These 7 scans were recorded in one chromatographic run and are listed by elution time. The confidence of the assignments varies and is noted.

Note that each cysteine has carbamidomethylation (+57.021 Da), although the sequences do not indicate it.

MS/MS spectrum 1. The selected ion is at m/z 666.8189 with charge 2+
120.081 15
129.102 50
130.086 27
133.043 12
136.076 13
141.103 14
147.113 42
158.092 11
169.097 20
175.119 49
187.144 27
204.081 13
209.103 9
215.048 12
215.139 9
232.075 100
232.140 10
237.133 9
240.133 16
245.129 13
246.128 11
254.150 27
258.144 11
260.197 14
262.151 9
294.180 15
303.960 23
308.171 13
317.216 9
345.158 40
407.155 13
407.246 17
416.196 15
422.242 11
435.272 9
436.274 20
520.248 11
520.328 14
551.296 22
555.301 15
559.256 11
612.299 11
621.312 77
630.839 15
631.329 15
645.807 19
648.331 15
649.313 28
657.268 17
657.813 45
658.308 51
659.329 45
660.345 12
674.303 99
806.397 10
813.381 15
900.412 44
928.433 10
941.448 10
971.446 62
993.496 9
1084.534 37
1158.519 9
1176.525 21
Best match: ACIASRPGQCGR (confidence 99%)
Peak assignments: 133.04 = immonium C(cam), 158.09 = y1-NH3, 175.12 = y1, 204.08 = a2, 232.08 = b2, 232.14 = y2, 345.16 = b3, 416.20 = b4, 657.81 = parent-H2O++, 658.31 = parent-NH3++, 659.33 = b6, 674.30 = y6, 813.38 = y7-NH3, 900.41 = y8-NH3, 971.45 = y9-NH3, 1084.53 = y10-NH3, 1158.52 = b11

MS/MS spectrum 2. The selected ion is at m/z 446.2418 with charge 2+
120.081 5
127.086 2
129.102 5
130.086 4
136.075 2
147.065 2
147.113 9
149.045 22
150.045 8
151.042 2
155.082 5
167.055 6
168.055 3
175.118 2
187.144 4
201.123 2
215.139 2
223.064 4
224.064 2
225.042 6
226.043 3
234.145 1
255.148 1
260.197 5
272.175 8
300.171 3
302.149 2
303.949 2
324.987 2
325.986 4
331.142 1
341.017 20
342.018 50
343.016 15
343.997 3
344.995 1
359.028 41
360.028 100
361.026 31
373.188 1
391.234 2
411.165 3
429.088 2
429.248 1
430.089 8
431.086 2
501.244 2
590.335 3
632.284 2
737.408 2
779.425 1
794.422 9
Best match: PGFAQMLK (confidence 90%)
Peak assignments: 120.08 = immonium F, 127.09 = a2, 129.10 = y1-H2O, 130.09 = y1-NH3, 147.11 = y1, 155.08 = b2, 260.20 = y2, 302.15 = b3, 373.19 = b4, 391.23 = y3, 501.24 = b5, 590.34 = y5, 632.28 = b6, 737.41 = y6, 794.42 = y7

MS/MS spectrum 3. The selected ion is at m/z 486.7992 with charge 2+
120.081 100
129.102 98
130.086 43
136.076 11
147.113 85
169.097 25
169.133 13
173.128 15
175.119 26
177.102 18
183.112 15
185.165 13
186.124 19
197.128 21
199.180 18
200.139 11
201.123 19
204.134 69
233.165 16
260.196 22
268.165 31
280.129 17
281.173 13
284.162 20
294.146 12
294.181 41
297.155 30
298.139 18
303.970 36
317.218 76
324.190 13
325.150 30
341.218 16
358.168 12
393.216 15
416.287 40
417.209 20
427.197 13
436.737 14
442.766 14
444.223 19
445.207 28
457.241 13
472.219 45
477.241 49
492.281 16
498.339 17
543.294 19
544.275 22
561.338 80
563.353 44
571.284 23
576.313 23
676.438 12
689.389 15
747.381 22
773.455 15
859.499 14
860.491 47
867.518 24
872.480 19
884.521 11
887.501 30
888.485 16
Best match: LS[-18.0106]NIFVIGK (confidence 85%); alternatively something unlisted (confidence 15%)
Peak assignments: 120.08 = immonium F, 129.10 = y1-H2O, 130.09 = y1-NH3, 147.11 = y1, 183.11 = b2, 186.12 = y2-H2O, 204.13 = y2, 280.13 = b3-NH3, 297.16 = b3, 317.22 = y3, 393.22 = b4-NH3, 416.29 = y4, 444.22 = internal S[-18.0106]NIF, 563.35 = y5, 676.44 = y6, 773.46 = y7-NH3, 859.50 = y8

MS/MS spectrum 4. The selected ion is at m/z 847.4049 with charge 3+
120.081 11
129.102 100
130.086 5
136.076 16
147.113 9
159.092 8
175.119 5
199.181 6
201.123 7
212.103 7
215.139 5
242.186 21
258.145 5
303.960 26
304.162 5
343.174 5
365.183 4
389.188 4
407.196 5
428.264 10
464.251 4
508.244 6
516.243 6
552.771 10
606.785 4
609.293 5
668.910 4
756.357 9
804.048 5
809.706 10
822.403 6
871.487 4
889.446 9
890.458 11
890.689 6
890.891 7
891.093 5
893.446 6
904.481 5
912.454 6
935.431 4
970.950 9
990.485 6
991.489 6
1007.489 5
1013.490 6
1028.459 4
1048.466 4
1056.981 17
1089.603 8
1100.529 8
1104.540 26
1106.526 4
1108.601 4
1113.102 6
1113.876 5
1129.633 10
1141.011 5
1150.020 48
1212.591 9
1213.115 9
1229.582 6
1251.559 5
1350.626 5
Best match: IKWGDAGAEYVVESTGVFTTMEK plus a sodium ion in place of a proton (+21.982 Da), site not determined (confidence 90%)
Peak assignments: 120.08 = immonium F, 129.10 = y1-H2O, 130.09 = y1-NH3, 136.08 = immonium Y, 147.11 = y1, 159.09 = immonium W, 242.19 = b2, 258.15 = y2-H2O, 389.19 = y3-H2O, 407.20 = y3, 428.26 = b3, 508.24 = y4, 609.29 = y5, 756.36 = y6, 809.71 = y22+++, 912.45 = y8, 935.43 = y17++, 970.95 = y18++, 1013.49 = y9, 1028.46 = y19++, 1048.47 = y20-NH3++, 1056.98 = y20++, 1100.53 = y10, 1141.01 = y21-H2O++, 1150.02 = y21++, 1251.56 = y11, 1350.63 = y12

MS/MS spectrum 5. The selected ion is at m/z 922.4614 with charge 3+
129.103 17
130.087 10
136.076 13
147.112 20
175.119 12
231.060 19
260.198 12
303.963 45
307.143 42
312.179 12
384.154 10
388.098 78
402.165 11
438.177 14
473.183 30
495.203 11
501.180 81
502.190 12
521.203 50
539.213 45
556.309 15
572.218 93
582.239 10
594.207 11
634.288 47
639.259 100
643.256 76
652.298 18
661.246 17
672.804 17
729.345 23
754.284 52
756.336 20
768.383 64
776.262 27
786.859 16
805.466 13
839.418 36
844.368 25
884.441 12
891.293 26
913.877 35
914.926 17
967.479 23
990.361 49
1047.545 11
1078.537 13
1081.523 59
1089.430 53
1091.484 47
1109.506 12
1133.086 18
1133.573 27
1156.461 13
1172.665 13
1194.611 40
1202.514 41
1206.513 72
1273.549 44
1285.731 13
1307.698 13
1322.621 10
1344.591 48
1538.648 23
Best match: DATNVGDEGGFAPNILENKEGLELLK with a sodium ion in place of a proton (+21.982 Da); the site is not settled (confidence 40%); alternatively something unlisted (confidence 60%)
Peak assignments: 129.10 = y1-H2O, 130.09 = y1-NH3, 147.11 = y1, 260.20 = y2, 384.15 = b4-H2O, 402.17 = b4, 805.47 = y14++, 1133.09 = y21++, 1156.46 = b12, 1172.67 = y10, 1285.73 = y11

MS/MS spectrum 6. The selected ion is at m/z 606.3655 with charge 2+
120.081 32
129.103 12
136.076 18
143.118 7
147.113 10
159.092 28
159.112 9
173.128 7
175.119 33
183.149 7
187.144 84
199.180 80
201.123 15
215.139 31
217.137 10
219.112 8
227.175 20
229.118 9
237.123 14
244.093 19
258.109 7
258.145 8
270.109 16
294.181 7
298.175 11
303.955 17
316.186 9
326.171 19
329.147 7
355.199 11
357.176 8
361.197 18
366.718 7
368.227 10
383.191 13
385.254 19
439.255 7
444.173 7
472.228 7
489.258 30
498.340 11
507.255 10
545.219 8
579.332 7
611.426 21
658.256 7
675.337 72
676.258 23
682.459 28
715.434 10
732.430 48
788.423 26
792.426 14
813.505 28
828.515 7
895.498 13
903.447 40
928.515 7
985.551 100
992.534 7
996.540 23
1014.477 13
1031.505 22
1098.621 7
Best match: LIGN[+0.9840]MALLPIR (confidence 99%)
Peak assignments: 175.12 = y1, 199.18 = a2, 227.18 = b2, 368.23 = y3-NH3, 385.25 = y3, 498.34 = y4, 611.43 = y5, 682.46 = y6, 813.51 = y7, 928.52 = y8, 985.55 = y9, 1098.62 = y10

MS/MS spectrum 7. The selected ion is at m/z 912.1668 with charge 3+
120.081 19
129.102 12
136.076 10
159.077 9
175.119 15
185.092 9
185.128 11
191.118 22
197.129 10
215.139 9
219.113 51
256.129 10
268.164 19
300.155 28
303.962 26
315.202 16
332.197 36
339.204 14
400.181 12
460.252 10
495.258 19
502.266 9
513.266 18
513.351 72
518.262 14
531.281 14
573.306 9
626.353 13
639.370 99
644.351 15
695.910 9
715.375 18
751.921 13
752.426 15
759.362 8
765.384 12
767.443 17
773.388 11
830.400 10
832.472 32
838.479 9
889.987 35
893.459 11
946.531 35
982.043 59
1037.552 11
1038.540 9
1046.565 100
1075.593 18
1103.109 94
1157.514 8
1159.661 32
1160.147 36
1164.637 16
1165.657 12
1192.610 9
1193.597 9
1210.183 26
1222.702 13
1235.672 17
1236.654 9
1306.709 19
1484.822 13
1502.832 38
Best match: AFLADPSAFVAAAPVAAAT[-18.0106]TAAPAAAAAPAK (confidence 20%); alternatively AFLADPSAFVAAAPVAAATT[-18.0106]AAPAAAAAPAK (confidence 20%); alternatively something unlisted (confidence 60%)
Peak assignments, assuming the first: 120.08 = immonium F, 129.10 = y1-H2O, 191.12 = a2, 219.11 = b2, 256.13 = internal PSA, 268.16 = internal APV, 300.16 = internal LAD, 315.20 = y3, 332.20 = b3, 339.20 = internal AAPV, 502.27 = internal PSAFV, 518.26 = b5, 573.31 = internal PSAFVA, 751.92 = y18++, 752.43 = y18++ isotope, 767.44 = y9, 773.39 = b8, 838.48 = y10, 1075.59 = y13-H2O, 1164.64 = y14, 1235.67 = y15, 1306.71 = y16, 1484.82 = y18-H2O, 1502.83 = y18

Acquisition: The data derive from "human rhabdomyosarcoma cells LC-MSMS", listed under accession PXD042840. The sample under study is from Homo sapiens. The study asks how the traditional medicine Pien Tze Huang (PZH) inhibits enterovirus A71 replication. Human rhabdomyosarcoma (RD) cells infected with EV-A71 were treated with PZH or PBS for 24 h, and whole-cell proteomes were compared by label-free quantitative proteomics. The sample: strain: RD cell line; EV-A71 strain H; material: cells; medium: DMEM with 2% FBS; treatment: EV-A71 infection + Pien Tze Huang; dose: 20 µg/mL Pien Tze Huang; MOI 0.01; time: 24 h. Enzymatic digestion was performed using trypsin. Mass spectrometer Q Exactive HF, fragmentation HCD.